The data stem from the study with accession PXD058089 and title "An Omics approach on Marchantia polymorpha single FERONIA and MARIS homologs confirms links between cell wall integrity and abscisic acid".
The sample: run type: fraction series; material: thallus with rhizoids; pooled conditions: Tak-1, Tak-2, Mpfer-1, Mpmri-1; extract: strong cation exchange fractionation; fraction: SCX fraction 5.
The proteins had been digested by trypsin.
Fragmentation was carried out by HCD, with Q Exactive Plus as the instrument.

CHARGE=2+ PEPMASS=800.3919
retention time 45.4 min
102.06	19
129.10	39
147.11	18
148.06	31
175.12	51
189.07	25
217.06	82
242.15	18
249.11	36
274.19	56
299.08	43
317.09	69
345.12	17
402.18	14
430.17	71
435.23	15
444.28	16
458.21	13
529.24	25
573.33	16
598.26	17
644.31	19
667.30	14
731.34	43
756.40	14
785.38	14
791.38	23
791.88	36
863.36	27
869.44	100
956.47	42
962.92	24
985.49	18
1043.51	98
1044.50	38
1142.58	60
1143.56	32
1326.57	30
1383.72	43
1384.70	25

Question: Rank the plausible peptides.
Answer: M[Oxidation]S[Dehydrated]QIVSSPPNTGEVR 90%

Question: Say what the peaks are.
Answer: 175.12 (y1), 274.19 (y2), 869.44 (y8), 435.23 (y8²⁺), 956.47 (y9), 1043.51 (y10), 1142.58 (y11), 1383.72 (y13), 217.06 (b2), 345.12 (b3), 458.21 (b4), 644.31 (b6), 731.34 (b7), 189.07 (a2), 791.38 (p-H2O²⁺), 791.88 (p-NH3²⁺), 242.15 (int(QI)), 102.06 (imm. E)